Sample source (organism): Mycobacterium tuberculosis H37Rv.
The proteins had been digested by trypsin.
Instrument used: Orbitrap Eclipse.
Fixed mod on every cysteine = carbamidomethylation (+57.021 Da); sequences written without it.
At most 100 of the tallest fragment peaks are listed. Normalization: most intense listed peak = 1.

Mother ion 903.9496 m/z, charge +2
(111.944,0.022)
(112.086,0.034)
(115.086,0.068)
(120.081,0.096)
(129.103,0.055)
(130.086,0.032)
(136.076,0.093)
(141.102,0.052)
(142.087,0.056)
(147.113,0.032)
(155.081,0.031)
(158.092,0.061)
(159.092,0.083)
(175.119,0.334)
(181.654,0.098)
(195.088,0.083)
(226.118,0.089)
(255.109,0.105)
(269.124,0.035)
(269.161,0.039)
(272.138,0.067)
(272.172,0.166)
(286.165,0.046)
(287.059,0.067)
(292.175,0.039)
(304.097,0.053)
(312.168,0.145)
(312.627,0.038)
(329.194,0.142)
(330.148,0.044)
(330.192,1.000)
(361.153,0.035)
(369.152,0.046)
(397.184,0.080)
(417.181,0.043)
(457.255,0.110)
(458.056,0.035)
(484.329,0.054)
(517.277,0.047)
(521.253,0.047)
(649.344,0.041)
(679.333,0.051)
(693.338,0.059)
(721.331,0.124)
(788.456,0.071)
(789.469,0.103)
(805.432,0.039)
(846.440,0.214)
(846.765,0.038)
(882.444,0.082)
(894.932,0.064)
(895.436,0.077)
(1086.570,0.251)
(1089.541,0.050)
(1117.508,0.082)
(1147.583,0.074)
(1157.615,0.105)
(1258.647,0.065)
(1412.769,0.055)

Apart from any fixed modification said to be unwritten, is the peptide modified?
None.

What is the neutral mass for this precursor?
1805.885 Da = 2 × (m/z − 1.00728).

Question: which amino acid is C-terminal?
Residue: arginine (R).

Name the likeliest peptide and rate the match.
DRNYTAPGGGQFTLPGR
Certainty: 99%

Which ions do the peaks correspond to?
175.119 y1, 329.194 y3, 1086.570 y11, 1157.615 y12, 1258.647 y13, 846.440 y16++, 272.138 b2, 721.331 b6, 1117.508 b11, 158.092 y1-NH3, 312.168 y3-NH3, 255.109 b2-NH3, 369.152 b3-NH3, 693.338 a6, 894.932 precursor-H2O++, 895.436 precursor-NH3++, 226.118 int(APG), 269.124 int(PGGG), 397.184 int(PGGGQ), 112.086 imm. R-NH3, 120.081 imm. F, 136.076 imm. Y

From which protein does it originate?
Malate synthase G (glcB, P9WK17), residues 317 to 333.

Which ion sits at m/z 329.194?
m/z 329.194 = y3; the last 3 residues (PGR), charge 1+.